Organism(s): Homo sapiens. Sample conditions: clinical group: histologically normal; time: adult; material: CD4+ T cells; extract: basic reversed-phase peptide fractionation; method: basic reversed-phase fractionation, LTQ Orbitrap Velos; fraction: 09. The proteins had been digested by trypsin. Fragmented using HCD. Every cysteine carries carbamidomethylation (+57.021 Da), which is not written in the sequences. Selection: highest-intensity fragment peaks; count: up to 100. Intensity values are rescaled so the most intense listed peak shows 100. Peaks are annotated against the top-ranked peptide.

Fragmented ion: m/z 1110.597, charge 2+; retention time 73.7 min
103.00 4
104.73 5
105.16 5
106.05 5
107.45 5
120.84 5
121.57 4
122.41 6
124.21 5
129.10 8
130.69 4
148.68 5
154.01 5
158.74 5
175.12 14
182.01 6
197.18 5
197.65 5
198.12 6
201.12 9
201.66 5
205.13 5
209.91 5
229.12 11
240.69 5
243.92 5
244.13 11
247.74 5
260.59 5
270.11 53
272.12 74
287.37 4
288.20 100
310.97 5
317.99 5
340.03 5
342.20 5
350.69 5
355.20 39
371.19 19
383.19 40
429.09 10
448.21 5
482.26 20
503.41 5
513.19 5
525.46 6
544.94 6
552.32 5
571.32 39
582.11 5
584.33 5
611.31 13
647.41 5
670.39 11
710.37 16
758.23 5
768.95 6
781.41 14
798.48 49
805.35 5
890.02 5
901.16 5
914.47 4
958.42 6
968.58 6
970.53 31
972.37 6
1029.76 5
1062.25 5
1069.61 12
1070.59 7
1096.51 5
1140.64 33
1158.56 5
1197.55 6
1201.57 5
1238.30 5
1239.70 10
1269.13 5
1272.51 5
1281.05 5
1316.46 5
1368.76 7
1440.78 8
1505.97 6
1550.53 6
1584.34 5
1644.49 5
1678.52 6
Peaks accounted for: 288.20: y2, 272.12: b2, 270.11: int PGD, 798.48: y7, 383.19: int PGDI, 571.32: y5, 1140.64: y11, 970.53: y9, 482.26: int PGDIV, 371.19: b3, 175.12: y1, 611.31: int PGDIVE, 1069.61: y10, 244.13: a2, 670.39: y6, 229.12: int DI, 1239.70: y12, 201.12: int DI-CO, 1368.76: y13, 342.20: int IVE
Shortlist: {"[Carbamyl]-DIVPGDIVEVAVGDKVPADLR": 0.60, "[Carbamyl]-DIVPGDIVEVAVGDKVPADIR": 0.35}